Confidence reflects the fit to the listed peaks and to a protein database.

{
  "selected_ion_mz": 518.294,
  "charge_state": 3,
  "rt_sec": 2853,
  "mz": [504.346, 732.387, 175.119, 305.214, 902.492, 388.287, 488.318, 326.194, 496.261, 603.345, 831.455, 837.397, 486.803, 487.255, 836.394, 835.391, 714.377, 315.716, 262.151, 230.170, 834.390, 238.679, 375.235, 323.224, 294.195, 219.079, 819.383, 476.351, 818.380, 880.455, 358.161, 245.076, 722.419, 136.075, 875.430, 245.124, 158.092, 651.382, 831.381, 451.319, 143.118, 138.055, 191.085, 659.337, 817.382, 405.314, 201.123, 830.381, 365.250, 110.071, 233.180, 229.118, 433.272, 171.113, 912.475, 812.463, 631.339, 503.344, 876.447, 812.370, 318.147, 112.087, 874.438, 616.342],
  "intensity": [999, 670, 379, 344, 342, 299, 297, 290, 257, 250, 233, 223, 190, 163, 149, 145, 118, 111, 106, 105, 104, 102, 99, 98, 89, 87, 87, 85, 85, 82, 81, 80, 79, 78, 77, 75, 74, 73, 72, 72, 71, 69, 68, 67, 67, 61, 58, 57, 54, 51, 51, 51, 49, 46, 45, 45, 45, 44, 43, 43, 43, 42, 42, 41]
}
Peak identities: y1 +R = 175.119; y2 +S = 262.151; y3 +I = 375.235; y4 +I = 488.318; y5 +D = 603.345; y6 +E = 732.387; y7 +V = 831.455; y8 +A = 902.492; b2 +K[TMTpro]A = 504.346; b3 +M[Oxidation] = 651.382; b3++ = 326.194; b4 +A = 722.419; y1-NH3 = 158.092; y2-NH3 = 245.124; y6-H2O = 714.377; a1 = 405.314; a2 = 476.351; internal-AV-CO = 143.118; internal-AV = 171.113; internal-AM[Oxidation]-CO = 191.085; internal-IS = 201.123; internal-AM[Oxidation] = 219.079; internal-VE = 229.118; internal-ED = 245.076; internal-M[Oxidation]AV = 318.147; internal-EDI = 358.161; Imm-R-NH3 = 112.087; tag ion = 305.214
First choice: K[TMTpro]AM[Oxidation]AVEDIISR, very likely; alternatively [TMTpro]-KAM[Oxidation]AVEDIISR, long shot
The fragments leave the site open.
Mods: a TMTpro tag on K1 and oxidation on M3
Calculated mass: 1551.8615 Da
Explained intensity: 60%
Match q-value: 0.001
Source protein: Complement component C8 alpha chain (C8A, P07357)
Location: 412-422
Taxon: Homo sapiens
Order not fixed by the main ion series: K1-A2

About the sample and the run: The material is from Homo sapiens. Proteolysis: trypsin. Acquisition: HCD on Orbitrap Exploris 480.